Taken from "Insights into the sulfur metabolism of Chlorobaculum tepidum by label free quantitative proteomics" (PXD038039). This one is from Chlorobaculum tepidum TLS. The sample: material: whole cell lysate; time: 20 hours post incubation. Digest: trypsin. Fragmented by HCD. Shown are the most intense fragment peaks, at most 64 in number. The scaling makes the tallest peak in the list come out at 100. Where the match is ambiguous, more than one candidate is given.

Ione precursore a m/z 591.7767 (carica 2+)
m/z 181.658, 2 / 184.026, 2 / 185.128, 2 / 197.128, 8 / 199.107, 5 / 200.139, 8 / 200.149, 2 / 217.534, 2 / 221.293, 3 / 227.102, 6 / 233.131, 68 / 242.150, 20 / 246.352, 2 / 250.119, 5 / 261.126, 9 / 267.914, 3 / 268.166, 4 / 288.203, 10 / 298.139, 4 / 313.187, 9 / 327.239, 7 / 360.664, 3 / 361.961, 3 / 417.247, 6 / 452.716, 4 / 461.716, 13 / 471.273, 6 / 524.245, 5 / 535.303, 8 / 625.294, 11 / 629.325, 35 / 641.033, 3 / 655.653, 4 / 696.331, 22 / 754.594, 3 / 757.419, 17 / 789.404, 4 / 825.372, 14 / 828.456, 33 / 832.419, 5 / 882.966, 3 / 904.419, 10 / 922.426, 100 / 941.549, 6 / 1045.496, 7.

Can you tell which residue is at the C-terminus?
R = arginine.

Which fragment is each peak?
* 197.128 = b2-64
* 199.107 = internal PE-28
* 227.102 = internal PE
* 233.131 = a2
* 261.126 = b2
* 298.139 = internal PEA
* 452.716 = y8-18^2
* 461.716 = y8^2
* 524.245 = y4
* 625.294 = y5
* 696.331 = y6
* 825.372 = y7
* 904.419 = y8-18
* 922.426 = y8

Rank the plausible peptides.
1. M[Oxidation]LPEATFSDR | very strong, 99%

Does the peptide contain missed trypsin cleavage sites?
The peptide contains none.

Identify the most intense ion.
m/z 922.426 is due to y8, that is, the last 8 residues (PEATFSDR), charge 1+.